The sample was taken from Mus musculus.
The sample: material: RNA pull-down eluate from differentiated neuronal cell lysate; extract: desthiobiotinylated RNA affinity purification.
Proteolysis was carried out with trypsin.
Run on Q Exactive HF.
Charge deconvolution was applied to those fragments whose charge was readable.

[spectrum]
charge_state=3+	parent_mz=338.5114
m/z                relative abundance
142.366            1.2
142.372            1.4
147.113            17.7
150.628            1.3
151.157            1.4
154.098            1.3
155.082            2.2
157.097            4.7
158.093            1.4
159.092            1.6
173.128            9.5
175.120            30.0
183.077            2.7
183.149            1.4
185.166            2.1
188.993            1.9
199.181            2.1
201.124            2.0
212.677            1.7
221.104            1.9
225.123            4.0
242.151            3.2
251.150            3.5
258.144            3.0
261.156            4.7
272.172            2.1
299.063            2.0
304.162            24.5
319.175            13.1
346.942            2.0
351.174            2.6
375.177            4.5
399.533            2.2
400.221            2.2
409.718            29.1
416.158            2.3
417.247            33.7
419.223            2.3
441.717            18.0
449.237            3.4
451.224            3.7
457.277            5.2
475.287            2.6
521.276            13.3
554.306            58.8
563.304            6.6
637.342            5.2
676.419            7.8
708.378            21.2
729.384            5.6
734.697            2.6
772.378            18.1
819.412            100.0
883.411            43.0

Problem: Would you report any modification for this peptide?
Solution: Yes, as follows: oxidation on M4.

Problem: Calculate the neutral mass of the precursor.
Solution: It is 1012.512 Da, since (m/z − 1.00728) × 3 gives that value.

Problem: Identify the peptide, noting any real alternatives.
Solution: LQAM[+15.9949]HLER
ID confidence: high
Close rivals: none

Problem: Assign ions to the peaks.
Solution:
158.093  y1-NH3
175.120  y1
225.123  b2-NH3
242.151  b2
251.150  int. HL
304.162  y2
319.175  y5-CH4SO++
351.174  y5++
400.221  y3-NH3
417.247  y3
441.717  y7-H2O++
554.306  y4
637.342  y5-CH4SO
708.378  y6-CH4SO
772.378  y6
883.411  y7-NH3

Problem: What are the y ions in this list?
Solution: y1, y2, y3, y4, y5 and y6.